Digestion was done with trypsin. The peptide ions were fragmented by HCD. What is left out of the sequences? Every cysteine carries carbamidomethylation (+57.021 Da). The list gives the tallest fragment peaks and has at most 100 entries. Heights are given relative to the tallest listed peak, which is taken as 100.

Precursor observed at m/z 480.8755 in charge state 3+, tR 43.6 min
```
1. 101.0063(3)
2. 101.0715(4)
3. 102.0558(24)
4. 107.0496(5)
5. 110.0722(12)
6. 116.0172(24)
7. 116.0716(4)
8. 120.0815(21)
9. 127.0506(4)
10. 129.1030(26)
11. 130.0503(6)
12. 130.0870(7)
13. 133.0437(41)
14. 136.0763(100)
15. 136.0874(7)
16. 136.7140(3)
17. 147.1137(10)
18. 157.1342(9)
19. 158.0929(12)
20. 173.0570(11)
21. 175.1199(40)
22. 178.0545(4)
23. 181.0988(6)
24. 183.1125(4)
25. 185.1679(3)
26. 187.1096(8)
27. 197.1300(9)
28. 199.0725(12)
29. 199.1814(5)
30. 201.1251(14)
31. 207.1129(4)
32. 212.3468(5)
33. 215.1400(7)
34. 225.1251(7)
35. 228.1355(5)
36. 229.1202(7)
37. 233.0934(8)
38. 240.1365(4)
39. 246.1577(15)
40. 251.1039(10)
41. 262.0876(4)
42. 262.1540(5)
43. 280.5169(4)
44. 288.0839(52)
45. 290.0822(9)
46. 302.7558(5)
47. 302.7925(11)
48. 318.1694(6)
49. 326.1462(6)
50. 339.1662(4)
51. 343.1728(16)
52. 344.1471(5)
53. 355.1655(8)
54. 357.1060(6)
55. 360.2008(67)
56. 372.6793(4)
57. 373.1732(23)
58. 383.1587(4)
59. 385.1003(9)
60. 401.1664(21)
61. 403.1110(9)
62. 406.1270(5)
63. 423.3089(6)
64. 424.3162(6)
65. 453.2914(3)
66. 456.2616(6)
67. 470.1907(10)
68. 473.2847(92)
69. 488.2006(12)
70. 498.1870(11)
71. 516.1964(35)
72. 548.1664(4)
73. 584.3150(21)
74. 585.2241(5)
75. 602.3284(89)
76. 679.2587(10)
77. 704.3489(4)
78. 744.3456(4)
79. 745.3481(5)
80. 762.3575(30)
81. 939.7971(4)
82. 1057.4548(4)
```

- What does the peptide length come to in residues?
  Its length is 12 residues.

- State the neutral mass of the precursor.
  1439.605 Da, where the mass equals 3 times (m/z − 1.00728).

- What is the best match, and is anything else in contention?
  N(+0.98)GDIDYCELNAR
Conf.: near certain
Lower-ranked matches: none close

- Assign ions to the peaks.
  102.06	imm(E)
133.04	imm(C(cam))
136.08	imm(Y)
158.09	y1-NH3
173.06	b2
175.12	y1
201.13	internal DI-CO
228.14	internal LN
229.12	internal DI
246.16	y2
262.09	internal CE-CO
288.08	b3
290.08	internal CE
343.17	y3-NH3
344.15	internal DID
360.20	y3
372.68	y6-H2O++
373.17	y6-NH3++
383.16	b4-H2O
401.17	b4
456.26	y4-NH3
473.28	y4
488.20	a5
498.19	b5-H2O
516.20	b5
584.32	y5-H2O
602.33	y5
679.26	b6
744.35	y6-H2O
762.36	y6

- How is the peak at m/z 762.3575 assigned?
  m/z 762.3575 is due to y6, that is, the last 6 residues (CELNAR), charge 1+.

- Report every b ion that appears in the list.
  b2, b3, b4, b5 and b6.

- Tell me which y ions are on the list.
  y1, y2, y3, y4, y5 and y6.